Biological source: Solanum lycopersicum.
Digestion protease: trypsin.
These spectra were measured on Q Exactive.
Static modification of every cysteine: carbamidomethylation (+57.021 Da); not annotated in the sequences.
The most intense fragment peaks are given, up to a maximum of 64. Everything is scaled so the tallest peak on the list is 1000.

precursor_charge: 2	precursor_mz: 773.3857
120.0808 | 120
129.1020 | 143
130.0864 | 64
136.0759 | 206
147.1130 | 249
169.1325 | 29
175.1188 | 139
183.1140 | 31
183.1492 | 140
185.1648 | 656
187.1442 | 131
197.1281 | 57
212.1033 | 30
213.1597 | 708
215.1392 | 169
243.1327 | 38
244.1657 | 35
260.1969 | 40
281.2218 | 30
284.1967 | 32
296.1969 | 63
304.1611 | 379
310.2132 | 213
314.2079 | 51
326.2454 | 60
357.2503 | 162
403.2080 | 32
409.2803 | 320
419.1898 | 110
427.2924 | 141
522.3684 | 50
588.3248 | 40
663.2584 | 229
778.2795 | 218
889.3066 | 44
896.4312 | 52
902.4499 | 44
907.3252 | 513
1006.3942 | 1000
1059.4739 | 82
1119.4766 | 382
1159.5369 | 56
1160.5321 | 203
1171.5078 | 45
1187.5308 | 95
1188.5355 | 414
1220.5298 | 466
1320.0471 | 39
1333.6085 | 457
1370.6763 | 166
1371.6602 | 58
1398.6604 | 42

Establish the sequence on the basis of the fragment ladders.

The precursor ion at m/z 773.3857 carries charge 2+, so its neutral mass is 1544.757 Da.

y series, read from the C-terminus, beginning at water plus a proton (19.018):
y1 175.1188: +156.1010 = R
y2 304.1611: +129.0423 = E
y3 419.1898: +115.0287 = D
y5 663.2584: +244.0686 = a gap, perhaps D + E, or M(+15.99) + P
y6 778.2795: +115.0211 = D
y7 907.3252: +129.0457 = E
y8 1006.3942: +99.0690 = V
y9 1119.4766: +113.0824 = L/I
y10 1220.5298: +101.0532 = T
y11 1333.6085: +113.0787 = L/I
Gap from the last y ion to MH+: 212.16 = a gap, perhaps L/I + V

The b ladder begins at 1.007 (a proton) and is read from the N-terminus:
b2 213.1597: +212.1524 = a gap, perhaps L/I + V
b3 326.2454: +113.0857 = L/I
b4 427.2924: +101.0470 = T
b 1371.6602: +944.3678 = residues left unassigned
MH+ minus water minus the last b ion: 156.09 = R

Result: {212.1524}LTLVED{244.0686}DER, incomplete where a mass is shown. L is written for L/I.

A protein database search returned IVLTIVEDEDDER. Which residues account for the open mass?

Gap 212.1524 -> IV (212.152)
Gap 244.0686 -> ED (244.070)
The whole peptide comes to 1544.757 Da, against 1544.757 measured.

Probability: 0.99
Peaks accounted for:
1006.3942: y8
213.1597: b2
185.1648: a2
907.3252: y7
1220.5298: y10
1333.6085: y11
1119.4766: y9
304.1611: y2
409.2803: b4-H2O
663.2584: y5
778.2795: y6
215.1392: internal LT
427.2924: b4
175.1188: y1
187.1442: internal LT-CO
419.1898: y3
296.1969: internal VLT-H2O
326.2454: b3
1371.6602: b12
197.1281: internal LT-H2O
314.2079: internal VLT
522.3684: b5-H2O
889.3066: y7-H2O